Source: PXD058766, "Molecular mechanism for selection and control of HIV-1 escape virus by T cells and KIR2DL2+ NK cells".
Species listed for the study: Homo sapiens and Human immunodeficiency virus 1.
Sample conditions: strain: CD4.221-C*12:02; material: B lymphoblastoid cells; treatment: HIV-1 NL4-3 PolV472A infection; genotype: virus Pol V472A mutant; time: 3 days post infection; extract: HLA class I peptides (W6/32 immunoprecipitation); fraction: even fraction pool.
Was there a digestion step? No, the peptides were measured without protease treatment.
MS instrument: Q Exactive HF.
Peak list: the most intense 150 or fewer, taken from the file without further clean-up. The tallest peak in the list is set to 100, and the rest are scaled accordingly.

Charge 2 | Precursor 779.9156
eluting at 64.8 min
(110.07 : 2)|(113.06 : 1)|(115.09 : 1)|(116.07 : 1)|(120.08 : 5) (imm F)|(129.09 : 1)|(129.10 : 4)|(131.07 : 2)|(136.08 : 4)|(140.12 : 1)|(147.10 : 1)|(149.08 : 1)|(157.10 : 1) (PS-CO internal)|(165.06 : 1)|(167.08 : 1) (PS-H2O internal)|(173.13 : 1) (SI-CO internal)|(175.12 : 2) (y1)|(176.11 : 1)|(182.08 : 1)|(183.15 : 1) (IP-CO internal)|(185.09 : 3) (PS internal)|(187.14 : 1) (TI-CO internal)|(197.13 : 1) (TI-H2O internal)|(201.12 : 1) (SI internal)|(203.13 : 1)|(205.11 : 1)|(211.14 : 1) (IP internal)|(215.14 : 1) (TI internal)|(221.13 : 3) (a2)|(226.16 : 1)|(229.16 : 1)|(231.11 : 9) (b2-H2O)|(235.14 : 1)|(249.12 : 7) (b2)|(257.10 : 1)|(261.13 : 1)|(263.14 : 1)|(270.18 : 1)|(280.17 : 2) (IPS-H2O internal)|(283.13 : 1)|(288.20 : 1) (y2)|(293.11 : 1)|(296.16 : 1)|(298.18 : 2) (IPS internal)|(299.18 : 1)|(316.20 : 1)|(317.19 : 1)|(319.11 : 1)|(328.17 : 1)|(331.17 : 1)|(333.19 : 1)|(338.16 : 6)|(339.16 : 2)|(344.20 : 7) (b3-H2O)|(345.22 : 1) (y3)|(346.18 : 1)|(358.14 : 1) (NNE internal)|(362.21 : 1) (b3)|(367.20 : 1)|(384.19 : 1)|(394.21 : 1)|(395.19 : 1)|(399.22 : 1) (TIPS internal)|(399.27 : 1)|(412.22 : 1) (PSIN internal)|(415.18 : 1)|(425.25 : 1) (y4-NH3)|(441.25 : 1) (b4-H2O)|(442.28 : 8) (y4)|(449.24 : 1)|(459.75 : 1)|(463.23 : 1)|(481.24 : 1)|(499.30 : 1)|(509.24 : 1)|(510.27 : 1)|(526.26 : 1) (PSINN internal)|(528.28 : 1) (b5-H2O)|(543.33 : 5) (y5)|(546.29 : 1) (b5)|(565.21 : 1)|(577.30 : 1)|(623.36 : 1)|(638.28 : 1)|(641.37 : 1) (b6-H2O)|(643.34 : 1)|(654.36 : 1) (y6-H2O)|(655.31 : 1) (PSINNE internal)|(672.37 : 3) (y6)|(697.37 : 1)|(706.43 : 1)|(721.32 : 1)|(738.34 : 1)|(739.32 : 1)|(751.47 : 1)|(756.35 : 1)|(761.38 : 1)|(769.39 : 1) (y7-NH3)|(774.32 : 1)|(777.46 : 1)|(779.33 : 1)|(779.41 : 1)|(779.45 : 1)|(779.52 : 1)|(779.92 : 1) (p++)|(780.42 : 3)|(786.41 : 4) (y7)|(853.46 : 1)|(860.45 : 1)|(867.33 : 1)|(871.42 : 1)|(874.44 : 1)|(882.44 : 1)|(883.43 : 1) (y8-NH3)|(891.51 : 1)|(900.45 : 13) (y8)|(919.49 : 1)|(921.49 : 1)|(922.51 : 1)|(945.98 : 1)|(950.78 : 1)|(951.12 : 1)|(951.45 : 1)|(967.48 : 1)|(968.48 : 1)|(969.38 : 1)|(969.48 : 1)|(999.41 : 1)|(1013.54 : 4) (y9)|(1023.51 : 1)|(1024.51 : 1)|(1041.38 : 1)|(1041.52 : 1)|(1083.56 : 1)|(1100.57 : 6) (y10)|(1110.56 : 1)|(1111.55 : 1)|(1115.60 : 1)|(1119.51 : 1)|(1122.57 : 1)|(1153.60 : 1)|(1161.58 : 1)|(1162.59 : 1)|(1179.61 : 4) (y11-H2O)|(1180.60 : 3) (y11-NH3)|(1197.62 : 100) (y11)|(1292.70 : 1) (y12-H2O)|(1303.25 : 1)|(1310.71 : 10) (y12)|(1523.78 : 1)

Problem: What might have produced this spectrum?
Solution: FTIPSINNETPGIR (0.99)

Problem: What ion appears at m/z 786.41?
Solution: The m/z 786.41 peak is y7, meaning the last 7 residues (NETPGIR), charge 1+.

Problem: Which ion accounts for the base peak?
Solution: Ion: y11. m/z: 1197.62. Corresponds to the last 11 residues (PSINNETPGIR), charge 1+.

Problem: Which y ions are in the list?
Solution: y1, y2, y3, y4, y5, y6, y7, y8, y9, y10, y11 and y12.

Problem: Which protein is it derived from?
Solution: Protease and reverse transcriptase (pol, V6BSL7, HIV-1 M:C), residues 290 to 303 (shared; other genes: 11).